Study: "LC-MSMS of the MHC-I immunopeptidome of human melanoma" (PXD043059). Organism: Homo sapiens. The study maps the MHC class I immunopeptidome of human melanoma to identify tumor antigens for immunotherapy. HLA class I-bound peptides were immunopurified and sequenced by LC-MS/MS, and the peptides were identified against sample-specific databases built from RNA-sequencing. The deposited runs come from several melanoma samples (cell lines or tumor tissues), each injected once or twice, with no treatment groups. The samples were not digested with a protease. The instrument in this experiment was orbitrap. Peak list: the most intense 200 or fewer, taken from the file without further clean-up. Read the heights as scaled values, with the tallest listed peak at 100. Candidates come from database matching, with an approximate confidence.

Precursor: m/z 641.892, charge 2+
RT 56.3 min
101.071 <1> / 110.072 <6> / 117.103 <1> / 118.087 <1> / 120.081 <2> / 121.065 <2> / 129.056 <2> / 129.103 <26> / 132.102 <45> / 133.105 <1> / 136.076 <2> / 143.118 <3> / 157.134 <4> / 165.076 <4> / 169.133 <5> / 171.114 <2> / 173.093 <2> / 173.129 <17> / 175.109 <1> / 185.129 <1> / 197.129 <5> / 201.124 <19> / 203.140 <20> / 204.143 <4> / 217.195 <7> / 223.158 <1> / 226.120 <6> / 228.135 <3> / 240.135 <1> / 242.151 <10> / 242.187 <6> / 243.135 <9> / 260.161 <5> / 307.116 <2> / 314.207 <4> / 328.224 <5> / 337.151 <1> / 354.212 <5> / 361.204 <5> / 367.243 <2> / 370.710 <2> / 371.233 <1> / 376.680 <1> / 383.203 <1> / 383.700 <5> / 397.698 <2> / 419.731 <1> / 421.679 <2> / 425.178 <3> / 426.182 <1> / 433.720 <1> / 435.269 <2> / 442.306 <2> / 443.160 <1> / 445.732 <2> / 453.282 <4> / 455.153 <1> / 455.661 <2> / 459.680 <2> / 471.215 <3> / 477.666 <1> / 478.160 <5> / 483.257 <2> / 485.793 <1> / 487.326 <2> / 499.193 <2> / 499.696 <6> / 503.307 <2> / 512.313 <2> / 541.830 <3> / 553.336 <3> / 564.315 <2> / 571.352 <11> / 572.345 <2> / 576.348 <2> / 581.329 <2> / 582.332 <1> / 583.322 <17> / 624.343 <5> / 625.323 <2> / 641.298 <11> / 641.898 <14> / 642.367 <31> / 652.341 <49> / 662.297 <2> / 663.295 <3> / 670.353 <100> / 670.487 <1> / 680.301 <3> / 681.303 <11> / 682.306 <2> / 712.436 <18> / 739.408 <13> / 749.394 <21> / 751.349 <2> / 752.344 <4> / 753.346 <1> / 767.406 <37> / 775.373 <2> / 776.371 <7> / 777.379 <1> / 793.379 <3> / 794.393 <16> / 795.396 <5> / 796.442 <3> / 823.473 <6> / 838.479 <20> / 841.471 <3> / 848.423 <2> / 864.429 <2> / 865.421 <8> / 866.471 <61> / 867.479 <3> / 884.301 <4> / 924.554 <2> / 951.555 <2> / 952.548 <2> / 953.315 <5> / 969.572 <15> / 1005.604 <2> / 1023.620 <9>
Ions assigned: 132.10 = y1 +L; 260.16 = y2 +Q; 487.33 = y4 +KV; 712.44 = y6 +PQ; 841.47 = y7 +E; 969.57 = y8 +K; 541.83 = y9²⁺ +L; 201.12 = b2 +SL; 314.21 = b3 +L; 442.31 = b4 +K; 571.35 = b5 +E; 924.55 = b8 +PQK; 1023.62 = b9 +V; 512.31 = b9²⁺; 576.35 = b10²⁺ +Q; 242.15 = y2-H2O; 243.14 = y2-NH3; 823.47 = y7-H2O; 951.56 = y8-H2O; 952.55 = y8-NH3; 553.34 = b5-H2O; 1005.60 = b9-H2O; 503.31 = b9-H2O²⁺; 173.13 = a2; 354.21 = int PQK; 453.28 = int PQKV; 483.26 = int KEPQ; 101.07 = Imm-Q; 133.11 = y1 iso1
What it could be:
- SLLKEPQKVQL | high
Modifications: none
Cleavages seen: 8 of 10
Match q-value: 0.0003
From protein: Neurochondrin (NCDN, Q9UBB6)
Residues: 354-364
Precursor neutral mass: 1281.769 Da
Stretches of unproven order: S1-L2, P6-Q7